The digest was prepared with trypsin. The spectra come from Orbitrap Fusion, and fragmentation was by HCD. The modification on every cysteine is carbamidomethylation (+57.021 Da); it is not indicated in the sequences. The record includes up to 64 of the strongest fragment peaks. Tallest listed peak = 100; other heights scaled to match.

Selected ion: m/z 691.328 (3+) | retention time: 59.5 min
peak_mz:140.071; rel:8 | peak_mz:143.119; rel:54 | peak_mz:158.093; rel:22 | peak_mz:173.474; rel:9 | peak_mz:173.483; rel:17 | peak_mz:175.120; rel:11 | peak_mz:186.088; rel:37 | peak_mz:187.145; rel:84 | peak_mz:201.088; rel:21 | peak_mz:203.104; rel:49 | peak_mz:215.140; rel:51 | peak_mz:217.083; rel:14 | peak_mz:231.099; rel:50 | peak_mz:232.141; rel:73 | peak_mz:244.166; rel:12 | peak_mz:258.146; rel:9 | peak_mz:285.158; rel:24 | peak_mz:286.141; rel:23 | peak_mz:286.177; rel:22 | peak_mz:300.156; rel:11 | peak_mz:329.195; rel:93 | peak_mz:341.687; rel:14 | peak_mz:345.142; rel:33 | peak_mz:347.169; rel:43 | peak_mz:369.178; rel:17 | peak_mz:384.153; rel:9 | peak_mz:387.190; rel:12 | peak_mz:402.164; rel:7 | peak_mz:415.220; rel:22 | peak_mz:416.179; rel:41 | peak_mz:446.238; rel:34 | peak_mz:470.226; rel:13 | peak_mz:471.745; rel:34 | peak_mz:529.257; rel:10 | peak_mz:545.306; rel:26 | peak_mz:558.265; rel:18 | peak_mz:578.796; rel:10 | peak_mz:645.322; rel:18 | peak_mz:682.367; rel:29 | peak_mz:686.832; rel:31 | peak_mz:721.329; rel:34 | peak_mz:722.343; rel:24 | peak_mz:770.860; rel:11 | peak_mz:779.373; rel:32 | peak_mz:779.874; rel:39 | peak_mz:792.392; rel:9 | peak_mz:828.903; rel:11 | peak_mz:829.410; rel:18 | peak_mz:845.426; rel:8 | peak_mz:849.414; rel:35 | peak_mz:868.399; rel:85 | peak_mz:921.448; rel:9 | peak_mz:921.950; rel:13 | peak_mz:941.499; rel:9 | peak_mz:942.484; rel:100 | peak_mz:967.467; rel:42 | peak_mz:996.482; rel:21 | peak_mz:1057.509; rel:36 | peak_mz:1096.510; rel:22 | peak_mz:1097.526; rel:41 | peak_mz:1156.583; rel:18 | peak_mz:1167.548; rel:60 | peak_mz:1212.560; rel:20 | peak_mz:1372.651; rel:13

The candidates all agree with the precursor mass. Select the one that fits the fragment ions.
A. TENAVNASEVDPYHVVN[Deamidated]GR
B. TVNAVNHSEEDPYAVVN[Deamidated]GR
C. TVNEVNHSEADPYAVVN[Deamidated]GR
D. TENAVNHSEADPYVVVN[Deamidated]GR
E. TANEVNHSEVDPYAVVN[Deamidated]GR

A, that is, TENAVNASEVDPYHVVN[Deamidated]GR.

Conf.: almost certain, 99%
Ions assigned:
175.120	y1 +R
232.141	y2 +G
347.169	y3 +N[Deamidated]
446.238	y4 +V
545.306	y5 +V
682.367	y6 +H
341.687	y6²⁺
845.426	y7 +Y
942.484	y8 +P
471.745	y8²⁺
1057.509	y9 +D
529.257	y9²⁺
1156.583	y10 +V
578.796	y10²⁺
1372.651	y12 +SE
686.832	y12²⁺
722.343	y13²⁺ +A
779.373	y14²⁺ +N
828.903	y15²⁺ +V
921.448	y17²⁺ +NA
231.099	b2 +TE
345.142	b3 +N
416.179	b4 +A
158.093	y1-NH3
770.860	y14-NH3²⁺
203.104	a2
186.088	internal-NA
217.083	internal-SE
285.158	internal-NAV
387.190	internal-ASEV
402.164	internal-NASE
779.874	y14²⁺ iso1
829.410	y15²⁺ iso1
921.950	y17²⁺ iso1